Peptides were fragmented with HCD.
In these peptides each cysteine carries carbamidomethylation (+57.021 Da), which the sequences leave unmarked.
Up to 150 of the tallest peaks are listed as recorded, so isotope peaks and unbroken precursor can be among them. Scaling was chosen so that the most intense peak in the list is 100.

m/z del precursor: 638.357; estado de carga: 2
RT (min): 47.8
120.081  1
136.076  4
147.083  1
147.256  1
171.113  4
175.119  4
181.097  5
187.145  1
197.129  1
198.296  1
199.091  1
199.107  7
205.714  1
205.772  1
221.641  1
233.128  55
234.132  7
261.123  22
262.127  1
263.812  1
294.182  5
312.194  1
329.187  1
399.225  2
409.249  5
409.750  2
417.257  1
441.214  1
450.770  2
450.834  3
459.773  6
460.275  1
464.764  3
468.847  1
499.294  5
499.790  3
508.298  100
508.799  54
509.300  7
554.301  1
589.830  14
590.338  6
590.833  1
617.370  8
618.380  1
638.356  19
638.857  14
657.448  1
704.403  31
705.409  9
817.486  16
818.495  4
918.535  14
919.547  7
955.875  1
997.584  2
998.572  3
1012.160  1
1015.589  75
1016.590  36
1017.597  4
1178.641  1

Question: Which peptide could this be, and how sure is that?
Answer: PYPTISSINKR, 99%

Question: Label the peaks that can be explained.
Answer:
175.12  y1
417.26  y3
617.37  y5
704.40  y6
817.49  y7
409.25  y7^2+
918.54  y8
459.77  y8^2+
1015.59  y9
508.30  y9^2+
1178.64  y10
589.83  y10^2+
261.12  b2
450.77  y8-18^2+
997.58  y9-18
998.57  y9-17
499.29  y9-18^2+
441.21  b4-18
554.30  b5-18
233.13  a2
638.36  precursor^2+
171.11  int. PT-28
181.10  int. PT-18
199.11  int. PT
294.18  int. PTI-18
312.19  int. PTI
399.23  int. PTIS
136.08  immonium Y
234.13  a2 13C
262.13  b2 13C
409.75  y7^2+ 13C
460.28  y8^2+ 13C
499.79  y9-18^2+ 13C
508.80  y9^2+ 13C
509.30  y9^2+ 13C2
590.34  y10^2+ 13C
590.83  y10^2+ 13C2
638.86  precursor^2+ 13C
705.41  y6 13C
818.50  y7 13C
1016.59  y9 13C
1017.60  y9 13C2

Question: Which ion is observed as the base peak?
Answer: You are looking at y9^2+ at m/z 508.298, which corresponds to the last 9 residues (PTISSINKR), charge 2+.